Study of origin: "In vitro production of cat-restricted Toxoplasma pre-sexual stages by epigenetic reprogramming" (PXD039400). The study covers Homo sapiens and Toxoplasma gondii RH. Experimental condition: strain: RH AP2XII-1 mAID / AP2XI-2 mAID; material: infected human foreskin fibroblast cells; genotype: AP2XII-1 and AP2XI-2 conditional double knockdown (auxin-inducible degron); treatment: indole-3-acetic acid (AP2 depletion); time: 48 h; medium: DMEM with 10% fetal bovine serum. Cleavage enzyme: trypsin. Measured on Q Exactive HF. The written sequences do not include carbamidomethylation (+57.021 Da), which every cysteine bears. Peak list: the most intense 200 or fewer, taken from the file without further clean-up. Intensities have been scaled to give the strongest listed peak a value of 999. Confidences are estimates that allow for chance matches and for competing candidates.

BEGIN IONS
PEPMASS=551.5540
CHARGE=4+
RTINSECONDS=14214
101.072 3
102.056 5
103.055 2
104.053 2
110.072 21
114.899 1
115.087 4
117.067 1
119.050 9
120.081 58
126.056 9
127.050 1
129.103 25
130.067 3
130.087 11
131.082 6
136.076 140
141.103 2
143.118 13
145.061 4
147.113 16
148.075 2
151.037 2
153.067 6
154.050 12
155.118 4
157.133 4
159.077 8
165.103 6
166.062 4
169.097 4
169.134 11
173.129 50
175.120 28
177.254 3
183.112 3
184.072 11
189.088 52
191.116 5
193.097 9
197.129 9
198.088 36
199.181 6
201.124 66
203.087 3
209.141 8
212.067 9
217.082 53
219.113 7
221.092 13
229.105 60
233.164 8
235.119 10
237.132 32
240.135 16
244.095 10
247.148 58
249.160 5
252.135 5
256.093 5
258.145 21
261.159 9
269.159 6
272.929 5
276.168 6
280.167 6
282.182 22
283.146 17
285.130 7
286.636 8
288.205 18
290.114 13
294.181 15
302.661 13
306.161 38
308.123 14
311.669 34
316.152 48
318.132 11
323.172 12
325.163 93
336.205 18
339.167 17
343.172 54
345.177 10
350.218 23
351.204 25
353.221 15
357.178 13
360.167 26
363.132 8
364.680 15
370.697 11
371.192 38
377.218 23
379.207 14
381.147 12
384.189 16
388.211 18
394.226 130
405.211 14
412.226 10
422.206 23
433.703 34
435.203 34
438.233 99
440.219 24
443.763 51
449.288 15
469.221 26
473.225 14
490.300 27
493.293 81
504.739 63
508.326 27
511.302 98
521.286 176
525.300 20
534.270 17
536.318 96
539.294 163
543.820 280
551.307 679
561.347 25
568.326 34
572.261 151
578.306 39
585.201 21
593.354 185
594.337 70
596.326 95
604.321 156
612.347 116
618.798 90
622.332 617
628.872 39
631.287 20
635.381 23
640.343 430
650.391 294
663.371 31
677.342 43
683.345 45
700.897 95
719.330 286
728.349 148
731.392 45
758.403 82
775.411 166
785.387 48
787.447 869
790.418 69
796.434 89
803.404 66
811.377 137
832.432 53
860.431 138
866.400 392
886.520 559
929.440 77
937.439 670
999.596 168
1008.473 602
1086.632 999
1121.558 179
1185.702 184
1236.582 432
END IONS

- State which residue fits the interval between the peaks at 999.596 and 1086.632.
  A difference of 87.036 is observed; it matches serine (S), residue mass 87.032.

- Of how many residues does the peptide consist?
  21 residues in total.

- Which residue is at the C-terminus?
  The residue is lysine (K).

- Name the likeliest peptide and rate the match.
    EGRPVTYGSAVSLVHVLSGFK: 99%

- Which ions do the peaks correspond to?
  102.06 [a1], 110.07 [imm. H], 117.07 [GS-28 internal], 120.08 [imm. F], 127.05 [GS-18 internal], 129.10 [y1-18], 130.09 [y1-17], 136.08 [imm. Y], 145.06 [GS internal], 147.11 [y1], 159.08 [a2], 169.13 [PV-28 internal], 173.13 [VT-28 internal], 183.11 [VT-18 internal], 193.10 [YG-28 internal], 197.13 [PV internal], 201.12 [VT internal], 221.09 [YG internal], 240.14 [SAV-18 internal], 258.15 [SAV internal], 290.11 [YGS-18 internal], 294.18 [y2], 308.12 [YGS internal], 311.67 [b6-18^2+], 325.16 [b3-18], 336.21 [VHV internal], 343.17 [b3], 345.18 [SAVS internal], 350.22 [LVH internal], 351.20 [y3], 394.23 [y7^2+], 405.21 [LSGF internal], 422.21 [b8-17^2+], 438.23 [y4], 443.76 [y8^2+], 449.29 [LVHV internal], 511.30 [a5], 521.29 [b5-18], 539.29 [b5], 543.82 [y10^2+], 593.35 [y11^2+], 612.35 [a6], 622.33 [b6-18], 628.87 [y12^2+], 640.34 [b6], 650.39 [y6], 700.90 [y14^2+], 775.41 [a7], 785.39 [b7-18], 787.45 [y7], 803.40 [b7], 832.43 [a8], 860.43 [b8], 886.52 [y8], 929.44 [b9-18], 999.60 [y9], 1086.63 [y10], 1185.70 [y11]
Likely also present: SETVDLAAFFHEMR [z=3] - 175.12 [y1], 217.08 [b2], 306.16 [y2], 318.13 [b3], 435.20 [y3], 572.26 [y4], 719.33 [y5], 866.40 [y6], 937.44 [y7], 1008.47 [y8], 1121.56 [y9], 1236.58 [y10]